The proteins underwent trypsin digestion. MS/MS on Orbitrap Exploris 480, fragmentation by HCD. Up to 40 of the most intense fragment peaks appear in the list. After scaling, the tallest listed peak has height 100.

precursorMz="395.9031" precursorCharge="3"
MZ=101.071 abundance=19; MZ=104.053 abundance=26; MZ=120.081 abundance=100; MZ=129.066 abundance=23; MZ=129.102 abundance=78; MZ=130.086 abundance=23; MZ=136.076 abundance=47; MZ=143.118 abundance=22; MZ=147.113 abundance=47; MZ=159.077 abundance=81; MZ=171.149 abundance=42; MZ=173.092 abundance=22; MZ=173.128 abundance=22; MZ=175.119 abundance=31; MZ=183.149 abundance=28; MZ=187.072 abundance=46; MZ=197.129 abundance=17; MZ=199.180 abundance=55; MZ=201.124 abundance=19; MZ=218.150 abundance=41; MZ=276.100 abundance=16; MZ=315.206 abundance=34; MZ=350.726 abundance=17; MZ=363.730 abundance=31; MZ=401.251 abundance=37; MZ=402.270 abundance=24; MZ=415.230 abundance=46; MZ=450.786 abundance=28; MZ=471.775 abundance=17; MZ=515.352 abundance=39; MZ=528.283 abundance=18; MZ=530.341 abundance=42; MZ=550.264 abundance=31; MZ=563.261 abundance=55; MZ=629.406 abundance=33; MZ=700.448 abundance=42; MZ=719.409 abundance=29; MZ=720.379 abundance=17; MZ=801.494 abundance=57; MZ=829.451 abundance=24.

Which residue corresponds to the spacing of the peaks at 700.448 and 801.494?
The interval measures 101.046 and matches threonine (T), residue mass 101.048.

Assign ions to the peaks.
m/z 175.119: y1 +R
m/z 530.341: y4 +INK
m/z 629.406: y5 +V
m/z 315.206: y5^2+
m/z 700.448: y6 +A
m/z 350.726: y6^2+
m/z 801.494: y7 +T
m/z 401.251: y7^2+
m/z 450.786: y8^2+ +V
m/z 187.072: b2 +DA
m/z 159.077: a2

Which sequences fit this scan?
1. DAVVTAVINKR (firm, 99%)
Likely interfering peptide: AGM(ox)IALAK/2 at m/z 395.73, with b2 129.066, y1 147.113, y2 218.150, b3 276.100, y4 402.270, y5 515.352, y7 719.409